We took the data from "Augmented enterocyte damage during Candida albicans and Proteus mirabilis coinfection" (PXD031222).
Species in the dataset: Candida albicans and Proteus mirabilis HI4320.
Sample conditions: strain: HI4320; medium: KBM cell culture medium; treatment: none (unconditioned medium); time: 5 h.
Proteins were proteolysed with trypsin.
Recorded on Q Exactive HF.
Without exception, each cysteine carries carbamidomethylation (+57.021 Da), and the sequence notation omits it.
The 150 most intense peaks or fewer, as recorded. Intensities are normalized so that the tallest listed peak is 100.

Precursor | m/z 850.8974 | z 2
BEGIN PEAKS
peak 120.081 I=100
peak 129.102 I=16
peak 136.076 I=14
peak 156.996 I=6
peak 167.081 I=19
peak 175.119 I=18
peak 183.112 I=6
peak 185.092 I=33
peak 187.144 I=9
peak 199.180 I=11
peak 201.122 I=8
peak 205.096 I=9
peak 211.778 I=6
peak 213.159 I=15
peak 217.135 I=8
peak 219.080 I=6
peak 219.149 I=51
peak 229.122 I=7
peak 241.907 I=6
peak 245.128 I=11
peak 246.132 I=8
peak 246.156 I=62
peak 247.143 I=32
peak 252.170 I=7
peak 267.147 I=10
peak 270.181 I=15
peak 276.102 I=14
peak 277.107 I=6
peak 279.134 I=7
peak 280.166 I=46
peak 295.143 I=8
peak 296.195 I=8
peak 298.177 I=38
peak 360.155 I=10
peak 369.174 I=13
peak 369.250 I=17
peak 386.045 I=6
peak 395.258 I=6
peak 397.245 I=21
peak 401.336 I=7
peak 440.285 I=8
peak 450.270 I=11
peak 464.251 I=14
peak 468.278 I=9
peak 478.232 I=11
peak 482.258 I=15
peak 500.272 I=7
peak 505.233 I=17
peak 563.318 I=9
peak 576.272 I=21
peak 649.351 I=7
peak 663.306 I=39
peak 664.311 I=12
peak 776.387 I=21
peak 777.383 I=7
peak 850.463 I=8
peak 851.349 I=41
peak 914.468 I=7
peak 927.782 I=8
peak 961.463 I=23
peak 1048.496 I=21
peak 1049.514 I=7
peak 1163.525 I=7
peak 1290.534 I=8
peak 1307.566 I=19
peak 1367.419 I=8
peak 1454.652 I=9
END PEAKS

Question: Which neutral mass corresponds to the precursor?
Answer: Using (m/z − 1.00728) × 2, the mass is 1699.780 Da.

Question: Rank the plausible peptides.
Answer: VFFGSDSGQLSAGSDAR
ID confidence: confident, 99%

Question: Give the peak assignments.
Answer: immonium F at 120.081, y1 at 175.119, int LS-H2O at 183.112, int LS at 201.122, int FG at 205.096, a2 at 219.149, y2 at 246.156, b2 at 247.143, int FF-CO at 267.147, int FF at 295.143, y5 at 505.233, y6 at 576.272, y7 at 663.306, y7 isotope at 664.311, y8 at 776.387, y8 isotope at 777.383, y10 at 961.463, y11 at 1048.496, y12 at 1163.525, y14-NH3 at 1290.534, y14 at 1307.566, y15 at 1454.652

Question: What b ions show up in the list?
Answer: b2.

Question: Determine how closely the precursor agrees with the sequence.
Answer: By calculation the m/z is 850.8974, which means an error of 0.0 ppm.